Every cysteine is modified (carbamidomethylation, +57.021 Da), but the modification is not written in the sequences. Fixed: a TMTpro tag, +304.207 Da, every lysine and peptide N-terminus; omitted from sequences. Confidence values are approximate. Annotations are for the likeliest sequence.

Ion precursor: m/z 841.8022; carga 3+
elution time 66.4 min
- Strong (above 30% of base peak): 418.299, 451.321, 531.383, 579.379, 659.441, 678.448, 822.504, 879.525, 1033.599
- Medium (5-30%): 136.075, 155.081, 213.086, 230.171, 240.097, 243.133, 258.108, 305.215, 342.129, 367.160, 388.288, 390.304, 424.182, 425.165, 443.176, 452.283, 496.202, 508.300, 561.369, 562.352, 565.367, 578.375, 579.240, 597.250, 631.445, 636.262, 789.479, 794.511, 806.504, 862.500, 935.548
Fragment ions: 136.08 Imm-Y | 155.08 internal-GP | 213.09 internal-PD | 240.10 internal-EQ-H2O | 243.13 internal-LE | 258.11 internal-EQ | 305.22 cleaved tag | 342.13 internal-PDE | 367.16 internal-PGPD | 390.30 a1 | 418.30 b1 | 443.18 internal-PDET | 451.32 y1 | 496.20 internal-PGPDE | 531.38 b2 | 561.37 y2-H2O | 562.35 y2-NH3 | 579.38 y2 | 597.25 internal-PGPDET | 631.45 a3 | 659.44 b3 | 678.45 y3 | 789.48 y4-NH3 | 794.51 a4 | 806.50 y4 | 822.50 b4 | 862.50 b5-NH3 | 879.53 b5 | 935.55 y5 | 1033.60 b7
Putative IDs:
- IIQYGPGPDETLEQVQK - 99%
Elemental formula: C101[13C]14H185N23[15N]4O35
Mass error: -1.2 ppm
Intensity explained: 89%
Bond coverage: 11 of 16
Measured neutral mass: 2522.385 Da
Residues whose order the peaks leave open: P6-G7, P8-L12

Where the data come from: Species: Homo sapiens. Conditions of this sample: material: cells. The protease here was trypsin. The method of fragmentation was HCD.